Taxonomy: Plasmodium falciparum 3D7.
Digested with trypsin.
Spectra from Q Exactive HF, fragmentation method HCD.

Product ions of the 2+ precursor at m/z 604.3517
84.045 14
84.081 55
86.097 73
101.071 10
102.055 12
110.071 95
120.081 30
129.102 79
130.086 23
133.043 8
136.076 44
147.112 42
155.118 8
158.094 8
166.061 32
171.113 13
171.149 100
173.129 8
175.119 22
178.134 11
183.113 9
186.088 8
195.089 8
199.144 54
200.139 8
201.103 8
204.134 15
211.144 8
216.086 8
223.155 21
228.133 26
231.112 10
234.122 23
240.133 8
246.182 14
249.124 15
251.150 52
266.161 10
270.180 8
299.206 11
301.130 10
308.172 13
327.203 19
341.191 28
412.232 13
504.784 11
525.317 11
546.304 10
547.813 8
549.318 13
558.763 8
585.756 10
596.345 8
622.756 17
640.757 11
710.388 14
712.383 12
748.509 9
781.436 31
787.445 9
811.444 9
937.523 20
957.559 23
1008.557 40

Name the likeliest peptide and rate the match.
LHGLLQHYVK
Confidence: confident, 99%

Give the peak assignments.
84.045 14 immonium Q-NH3
84.081 55 immonium K-NH3
86.097 73 immonium L/I
101.071 10 immonium Q
102.055 12 none
110.071 95 immonium H
120.081 30 none
129.102 79 y1-H2O
130.086 23 y1-NH3
133.043 8 none
136.076 44 immonium Y
147.112 42 y1
155.118 8 none
158.094 8 none
166.061 32 none
171.113 13 none
171.149 100 none
173.129 8 none
175.119 22 none
178.134 11 none
183.113 9 none
186.088 8 none
195.089 8 none
199.144 54 none
200.139 8 none
201.103 8 none
204.134 15 none
211.144 8 none
216.086 8 none
223.155 21 a2
228.133 26 none
231.112 10 none
234.122 23 none
240.133 8 none
246.182 14 y2
249.124 15 none
251.150 52 b2
266.161 10 none
270.180 8 none
299.206 11 none
301.130 10 none
308.172 13 b3
327.203 19 none
341.191 28 none
412.232 13 none
504.784 11 none
525.317 11 none
546.304 10 y4
547.813 8 y9^2
549.318 13 none
558.763 8 none
585.756 10 none
596.345 8 none
622.756 17 none
640.757 11 none
710.388 14 none
712.383 12 none
748.509 9 none
781.436 31 b7-H2O
787.445 9 y6
811.444 9 none
937.523 20 none
957.559 23 y8
1008.557 40 none

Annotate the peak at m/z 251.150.
m/z 251.150 is b2: the first 2 residues (LH), charge 1+.